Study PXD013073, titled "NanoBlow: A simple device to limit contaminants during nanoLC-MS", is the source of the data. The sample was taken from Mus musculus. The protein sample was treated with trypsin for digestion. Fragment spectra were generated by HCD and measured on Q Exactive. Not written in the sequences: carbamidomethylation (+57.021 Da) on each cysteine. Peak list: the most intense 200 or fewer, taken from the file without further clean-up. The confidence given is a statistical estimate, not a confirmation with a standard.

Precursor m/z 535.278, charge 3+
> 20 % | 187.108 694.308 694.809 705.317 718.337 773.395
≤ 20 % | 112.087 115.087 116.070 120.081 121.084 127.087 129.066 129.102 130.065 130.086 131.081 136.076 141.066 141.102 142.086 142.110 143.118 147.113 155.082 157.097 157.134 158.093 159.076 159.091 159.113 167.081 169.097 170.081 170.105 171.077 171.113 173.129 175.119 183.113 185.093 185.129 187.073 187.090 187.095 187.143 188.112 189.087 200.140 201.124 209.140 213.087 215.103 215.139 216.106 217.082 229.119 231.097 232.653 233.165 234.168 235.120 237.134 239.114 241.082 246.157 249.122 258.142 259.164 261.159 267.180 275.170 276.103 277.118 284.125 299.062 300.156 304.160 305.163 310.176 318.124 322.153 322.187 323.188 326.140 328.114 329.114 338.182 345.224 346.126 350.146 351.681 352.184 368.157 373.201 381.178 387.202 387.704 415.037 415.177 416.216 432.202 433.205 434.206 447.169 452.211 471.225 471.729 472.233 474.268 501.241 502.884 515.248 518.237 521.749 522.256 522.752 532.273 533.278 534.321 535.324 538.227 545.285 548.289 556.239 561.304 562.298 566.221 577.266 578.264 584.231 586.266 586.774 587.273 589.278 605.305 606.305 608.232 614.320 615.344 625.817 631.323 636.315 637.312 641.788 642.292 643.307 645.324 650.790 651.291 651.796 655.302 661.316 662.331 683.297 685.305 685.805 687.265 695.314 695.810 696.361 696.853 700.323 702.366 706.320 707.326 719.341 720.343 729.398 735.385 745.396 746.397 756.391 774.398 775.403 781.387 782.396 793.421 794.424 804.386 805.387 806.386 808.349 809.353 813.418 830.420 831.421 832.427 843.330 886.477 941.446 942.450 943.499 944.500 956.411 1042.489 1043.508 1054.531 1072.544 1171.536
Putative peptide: ALHPGEPALGEVEER (0.99)
Mods: none | Monoisotopic mass: 1602.8002 Da | Explained intensity: 31% | Backbone bonds with an ion: 11 of 14 | From protein: Microtubule-associated protein 1A (Map1a, Q9QYR6) | Position in protein: 964-978 | Organism: Mus musculus | Neutral mass: 1602.812 Da | Peptide ends: one end was not made by the enzyme | Residues the ladder does not order: A1-L2, P4-E6
Peak assignments:
- y(6), 718.337
- b(8), 773.395
- y(6) M+1, 719.341
- y(4), 532.273
- y(1), 175.119
- y(3), 433.205
- b(6), 605.305
- b(3), 322.187
- b(8) M+1, 774.398
- y(2), 304.160
- y(7), 831.421
- y(5), 661.316
- b(6) M+1, 606.305
- b(7)^2, 351.681
- internal-PGE, 284.125
- b(10), 943.499
- a(2), 157.134
- y(6) M+2, 720.343
- y(7) M+1, 832.427
- internal-PGEPA, 452.211
- a(8), 745.396
- b(8)^2, 387.202
- y(4) M+1, 533.278
- y(3) M+1, 434.206
- y(5)-H2O, 643.307
- b(2), 185.129
- y(1)-NH3, 158.093
- internal-LGE, 300.156
- b(8) M+2, 775.403
- b(7)^2 M+1, 352.184
- b(9), 886.477
- b(11)-H2O, 1054.531
- a(8) M+1, 746.397
- internal-PGEP, 381.178
- y(6)-H2O, 700.323
- y(7)^2, 416.216
- b(10) M+1, 944.500
- b(8)^2 M+1, 387.704
- b(11), 1072.544
- y(4)-NH3, 515.248
- Imm-R-NH3, 112.087
- y(5)-H2O^2, 322.153
- b(3) M+1, 323.188
- y(7)-H2O, 813.418
- y(2) M+1, 305.163